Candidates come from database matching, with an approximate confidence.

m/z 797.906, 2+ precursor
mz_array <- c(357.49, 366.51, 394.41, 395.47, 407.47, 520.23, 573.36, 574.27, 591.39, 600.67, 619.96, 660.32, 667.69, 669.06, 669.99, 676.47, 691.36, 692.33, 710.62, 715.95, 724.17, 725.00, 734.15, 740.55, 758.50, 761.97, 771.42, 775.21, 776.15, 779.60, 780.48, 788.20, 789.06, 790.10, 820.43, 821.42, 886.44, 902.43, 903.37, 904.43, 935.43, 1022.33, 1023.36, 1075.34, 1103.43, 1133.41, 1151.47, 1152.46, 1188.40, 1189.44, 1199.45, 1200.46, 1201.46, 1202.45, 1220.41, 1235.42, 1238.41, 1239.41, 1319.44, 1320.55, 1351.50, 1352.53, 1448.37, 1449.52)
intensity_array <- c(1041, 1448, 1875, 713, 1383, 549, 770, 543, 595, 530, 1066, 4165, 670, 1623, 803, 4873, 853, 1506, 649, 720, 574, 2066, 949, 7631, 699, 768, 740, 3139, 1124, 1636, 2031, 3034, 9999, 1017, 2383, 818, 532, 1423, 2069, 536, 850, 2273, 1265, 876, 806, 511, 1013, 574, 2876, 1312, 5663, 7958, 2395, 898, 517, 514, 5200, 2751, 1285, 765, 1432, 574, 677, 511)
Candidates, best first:
1. DKISESDKTAIMEK - high
Modifications: none; Theoretical neutral mass: 1593.7920 Da; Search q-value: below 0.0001; Protein: Heat shock 70 kDa protein cognate 4 (hsp70, Q45XA6); Measured neutral mass: 1593.797 Da; Residues whose order the peaks leave open: none
Fragment ions: {"y4": 520.23, "y5": 591.39, "y11(2+)": 619.96, "b6": 660.32, "y12(2+)": 676.47, "y6": 692.33, "b13(2+)": 725.00, "y13(2+)": 740.55, "b7": 775.21, "b7 iso1": 776.15, "precursor-18(2+)": 789.06, "y7": 820.43, "y7 iso1": 821.42, "b8-17": 886.44, "b8": 903.37, "b8 iso1": 904.43, "y8": 935.43, "y9": 1022.33, "y9 iso1": 1023.36, "b10": 1075.34, "y10-18": 1133.41, "y10": 1151.47, "y10 iso1": 1152.46, "b11": 1188.40, "b11 iso1": 1189.44, "y11-18": 1220.41, "y11": 1238.41, "y11 iso1": 1239.41, "b12": 1319.44, "b12 iso1": 1320.55, "y12": 1351.50, "y12 iso1": 1352.53}

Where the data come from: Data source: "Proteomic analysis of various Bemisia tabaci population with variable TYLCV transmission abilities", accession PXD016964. Taxon: Bemisia tabaci. Conditions of this sample: material: whole adult insects; medium: cotton seedlings. Proteins were digested with trypsin. Mass spectrometer used: LTQ Orbitrap Velos. Fragments were measured at unit resolution, so match them within 0.5 m/z.